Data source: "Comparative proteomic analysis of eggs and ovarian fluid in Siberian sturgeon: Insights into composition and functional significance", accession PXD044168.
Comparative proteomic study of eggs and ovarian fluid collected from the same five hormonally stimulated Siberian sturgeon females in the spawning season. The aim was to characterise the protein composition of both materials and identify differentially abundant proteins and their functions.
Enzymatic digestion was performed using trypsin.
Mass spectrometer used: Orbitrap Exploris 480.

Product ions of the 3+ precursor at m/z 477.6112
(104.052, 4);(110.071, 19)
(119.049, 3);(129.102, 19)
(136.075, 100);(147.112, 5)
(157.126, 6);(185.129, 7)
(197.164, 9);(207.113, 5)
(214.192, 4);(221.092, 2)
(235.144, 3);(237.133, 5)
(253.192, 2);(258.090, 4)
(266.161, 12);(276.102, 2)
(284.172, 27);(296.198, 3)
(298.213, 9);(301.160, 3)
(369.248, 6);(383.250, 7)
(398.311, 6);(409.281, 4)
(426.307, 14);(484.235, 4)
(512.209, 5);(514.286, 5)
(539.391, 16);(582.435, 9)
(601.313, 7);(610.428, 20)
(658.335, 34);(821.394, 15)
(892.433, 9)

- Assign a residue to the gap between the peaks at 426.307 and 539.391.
  That is a gap of 113.084, so it matches leucine or isoleucine (L/I) (residue mass 113.084).

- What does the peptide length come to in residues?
  Its length is 13 residues.

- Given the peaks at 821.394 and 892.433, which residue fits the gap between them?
  A residue mass of 71.037, that of alanine (A), matches the observed gap of 71.039.

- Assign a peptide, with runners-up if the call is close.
  KIALLAYGSMVHK [confident]

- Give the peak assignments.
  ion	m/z
imm(M)	104.052
imm(H)	110.071
y1-H2O	129.102
imm(Y)	136.075
y1	147.112
internal IA	185.129
a2	214.192
internal YG	221.092
internal VH	237.133
internal GSM-H2O	258.090
y2-H2O	266.161
internal GSM	276.102
y2	284.172
b3-NH3	296.198
internal IAL	298.213
y5 2+	301.160
internal ALLA	369.248
a4	398.311
b4-NH3	409.281
b4	426.307
y4	514.286
b5	539.391
a6	582.435
y5	601.313
b6	610.428
y6	658.335
y7	821.394
y8	892.433

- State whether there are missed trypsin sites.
  n = 1; after K1.